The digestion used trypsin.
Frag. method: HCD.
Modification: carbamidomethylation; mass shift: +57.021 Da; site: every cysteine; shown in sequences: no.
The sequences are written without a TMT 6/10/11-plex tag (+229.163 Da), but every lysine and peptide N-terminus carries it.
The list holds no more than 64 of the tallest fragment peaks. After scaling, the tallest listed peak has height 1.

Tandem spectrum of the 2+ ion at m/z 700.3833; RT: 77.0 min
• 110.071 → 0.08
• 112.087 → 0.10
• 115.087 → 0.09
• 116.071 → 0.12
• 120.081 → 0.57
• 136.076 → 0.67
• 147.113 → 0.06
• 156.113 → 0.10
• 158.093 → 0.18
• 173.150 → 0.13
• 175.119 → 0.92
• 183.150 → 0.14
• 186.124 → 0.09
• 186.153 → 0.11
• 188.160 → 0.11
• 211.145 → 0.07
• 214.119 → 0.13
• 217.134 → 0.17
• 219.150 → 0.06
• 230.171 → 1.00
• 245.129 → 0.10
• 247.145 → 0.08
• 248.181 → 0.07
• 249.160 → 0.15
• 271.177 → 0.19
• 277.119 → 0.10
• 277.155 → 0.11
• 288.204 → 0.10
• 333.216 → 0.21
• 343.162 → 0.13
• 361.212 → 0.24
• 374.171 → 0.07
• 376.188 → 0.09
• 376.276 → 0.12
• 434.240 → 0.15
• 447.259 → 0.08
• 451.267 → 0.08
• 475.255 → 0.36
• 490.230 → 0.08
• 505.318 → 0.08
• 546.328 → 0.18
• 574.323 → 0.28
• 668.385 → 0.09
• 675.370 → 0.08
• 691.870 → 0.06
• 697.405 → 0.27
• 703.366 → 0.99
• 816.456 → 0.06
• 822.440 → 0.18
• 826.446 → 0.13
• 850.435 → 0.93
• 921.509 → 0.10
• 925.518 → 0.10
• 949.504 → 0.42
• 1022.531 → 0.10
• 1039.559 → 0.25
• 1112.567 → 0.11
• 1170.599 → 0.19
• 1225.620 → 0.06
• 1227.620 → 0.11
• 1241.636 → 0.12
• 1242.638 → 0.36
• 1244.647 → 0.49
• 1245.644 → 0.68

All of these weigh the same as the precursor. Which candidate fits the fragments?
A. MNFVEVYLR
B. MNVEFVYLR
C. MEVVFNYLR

The answer is MNVEFVYLR, option B.

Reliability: 99%
Marked peaks:
175.119	y1
288.204	y2
451.267	y3
697.405	y5
826.446	y6
925.518	y7
1039.559	y8
361.212	b1
475.255	b2
574.323	b3
703.366	b4
850.435	b5
949.504	b6
1112.567	b7
158.093	y1-NH3
271.177	y2-NH3
434.240	y3-NH3
1022.531	y8-NH3
333.216	a1
447.259	a2
546.328	a3
675.370	a4
822.440	a5
921.509	a6
691.870	prec-NH3^2+
186.124	int NV-CO
214.119	int NV
219.150	int FV-CO
247.145	int FV
249.160	int YL-CO
277.119	int EF
277.155	int YL
343.162	int NVE
376.188	int VEF
490.230	int NVEF
112.087	immonium R-NH3
120.081	immonium F
136.076	immonium Y
230.171	cleaved tag